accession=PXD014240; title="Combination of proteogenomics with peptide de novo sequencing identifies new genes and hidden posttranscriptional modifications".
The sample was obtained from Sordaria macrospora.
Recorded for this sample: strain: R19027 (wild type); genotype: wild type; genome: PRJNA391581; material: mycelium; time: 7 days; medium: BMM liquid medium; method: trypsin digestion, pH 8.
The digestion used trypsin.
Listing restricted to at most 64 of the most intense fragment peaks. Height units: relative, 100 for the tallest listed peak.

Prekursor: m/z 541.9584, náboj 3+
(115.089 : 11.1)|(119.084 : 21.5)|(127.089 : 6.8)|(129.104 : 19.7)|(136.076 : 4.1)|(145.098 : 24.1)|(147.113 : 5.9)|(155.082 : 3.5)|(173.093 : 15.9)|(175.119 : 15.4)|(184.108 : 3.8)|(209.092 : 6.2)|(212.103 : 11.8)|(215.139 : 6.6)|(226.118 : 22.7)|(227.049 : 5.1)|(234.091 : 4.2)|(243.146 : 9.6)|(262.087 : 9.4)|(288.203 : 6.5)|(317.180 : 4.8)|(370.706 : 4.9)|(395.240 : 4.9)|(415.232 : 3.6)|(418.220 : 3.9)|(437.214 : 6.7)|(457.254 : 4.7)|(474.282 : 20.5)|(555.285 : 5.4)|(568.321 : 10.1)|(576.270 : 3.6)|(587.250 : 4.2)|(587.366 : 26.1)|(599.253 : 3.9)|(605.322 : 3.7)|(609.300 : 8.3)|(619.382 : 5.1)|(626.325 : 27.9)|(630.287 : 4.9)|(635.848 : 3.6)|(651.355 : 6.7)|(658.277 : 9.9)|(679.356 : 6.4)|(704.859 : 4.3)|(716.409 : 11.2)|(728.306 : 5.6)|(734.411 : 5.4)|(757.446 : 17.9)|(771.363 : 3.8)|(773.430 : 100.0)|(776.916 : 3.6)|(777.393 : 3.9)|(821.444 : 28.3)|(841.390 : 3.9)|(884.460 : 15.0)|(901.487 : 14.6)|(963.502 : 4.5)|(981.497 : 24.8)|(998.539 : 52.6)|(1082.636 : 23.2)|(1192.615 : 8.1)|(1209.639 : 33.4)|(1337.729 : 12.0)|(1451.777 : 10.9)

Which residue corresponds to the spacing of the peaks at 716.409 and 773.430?
The two peaks differ by 57.021; this matches glycine (G), residue mass 57.021.

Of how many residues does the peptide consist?
Residue count: 14.

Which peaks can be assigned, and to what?
175.12: y1, 288.20: y2, 474.28: y3, 587.37: y4, 716.41: y5, 773.43: y6, 901.49: y7, 998.54: y8, 1209.64: y10, 605.32: y10^2, 1337.73: y11, 1451.78: y12, 776.92: y13^2, 173.09: b2, 415.23: b4, 626.33: b6, 457.25: y3-NH3, 884.46: y7-NH3, 1192.62: y10-NH3, 155.08: b2-H2O, 609.30: b6-NH3, 145.10: a2, 184.11: internal-PN-CO, 212.10: internal-PN, 226.12: internal-PQ, 243.15: internal-NK, 437.21: internal-PNPQ

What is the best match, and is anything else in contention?
ATNKPNPQGEIWLR (prob. 99%)

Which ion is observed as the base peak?
m/z 773.430 is identified as y6, representing the last 6 residues (GEIWLR), charge 1+.

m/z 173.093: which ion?
m/z 173.093 is identified as b2, representing the first 2 residues (AT), charge 1+.